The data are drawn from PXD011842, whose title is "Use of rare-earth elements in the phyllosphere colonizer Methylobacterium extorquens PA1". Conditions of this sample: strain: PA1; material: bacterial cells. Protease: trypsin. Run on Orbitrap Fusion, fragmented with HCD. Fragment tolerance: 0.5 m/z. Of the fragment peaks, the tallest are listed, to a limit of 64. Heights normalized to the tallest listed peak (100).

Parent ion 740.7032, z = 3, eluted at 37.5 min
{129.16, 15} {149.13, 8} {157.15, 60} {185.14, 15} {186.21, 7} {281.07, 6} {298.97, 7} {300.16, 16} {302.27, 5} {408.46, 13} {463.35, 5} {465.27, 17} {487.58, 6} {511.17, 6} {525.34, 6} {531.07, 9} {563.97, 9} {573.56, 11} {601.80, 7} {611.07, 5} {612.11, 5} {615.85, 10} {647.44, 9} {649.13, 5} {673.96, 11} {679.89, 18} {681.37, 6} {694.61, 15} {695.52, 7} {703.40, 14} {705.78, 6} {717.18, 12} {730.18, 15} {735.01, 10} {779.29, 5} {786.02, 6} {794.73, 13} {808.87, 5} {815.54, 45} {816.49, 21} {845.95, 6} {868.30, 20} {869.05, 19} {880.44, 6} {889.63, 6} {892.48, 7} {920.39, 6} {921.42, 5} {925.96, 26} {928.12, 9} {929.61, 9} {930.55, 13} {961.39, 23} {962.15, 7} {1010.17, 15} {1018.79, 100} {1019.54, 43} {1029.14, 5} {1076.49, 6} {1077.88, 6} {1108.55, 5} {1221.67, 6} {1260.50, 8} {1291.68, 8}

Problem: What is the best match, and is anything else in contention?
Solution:
- AIDADFEKADSKNPAHYSIK - 0.99

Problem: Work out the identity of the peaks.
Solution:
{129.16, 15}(y1-18) {149.13, 8}(unassigned) {157.15, 60}(a2) {185.14, 15}(b2) {186.21, 7}(unassigned) {281.07, 6}(unassigned) {298.97, 7}(unassigned) {300.16, 16}(b3) {302.27, 5}(unassigned) {408.46, 13}(y7(2+)) {463.35, 5}(unassigned) {465.27, 17}(y8(2+)) {487.58, 6}(unassigned) {511.17, 6}(unassigned) {525.34, 6}(unassigned) {531.07, 9}(unassigned) {563.97, 9}(y10-18(2+)) {573.56, 11}(unassigned) {601.80, 7}(unassigned) {611.07, 5}(unassigned) {612.11, 5}(unassigned) {615.85, 10}(unassigned) {647.44, 9}(y5) {649.13, 5}(unassigned) {673.96, 11}(unassigned) {679.89, 18}(unassigned) {681.37, 6}(unassigned) {694.61, 15}(b13-18(2+)) {695.52, 7}(unassigned) {703.40, 14}(b13(2+)) {705.78, 6}(unassigned) {717.18, 12}(y19(3+)) {730.18, 15}(y13(2+)) {735.01, 10}(prec-18(3+)) {779.29, 5}(unassigned) {786.02, 6}(unassigned) {794.73, 13}(y14(2+)) {808.87, 5}(unassigned) {815.54, 45}(y7) {816.49, 21}(y7 M+1) {845.95, 6}(unassigned) {868.30, 20}(y15(2+)) {869.05, 19}(unassigned) {880.44, 6}(unassigned) {889.63, 6}(unassigned) {892.48, 7}(unassigned) {920.39, 6}(unassigned) {921.42, 5}(unassigned) {925.96, 26}(unassigned) {928.12, 9}(unassigned) {929.61, 9}(y8) {930.55, 13}(unassigned) {961.39, 23}(b9) {962.15, 7}(unassigned) {1010.17, 15}(unassigned) {1018.79, 100}(y18(2+)) {1019.54, 43}(unassigned) {1029.14, 5}(unassigned) {1076.49, 6}(b10) {1077.88, 6}(unassigned) {1108.55, 5}(unassigned) {1221.67, 6}(unassigned) {1260.50, 8}(unassigned) {1291.68, 8}(b12)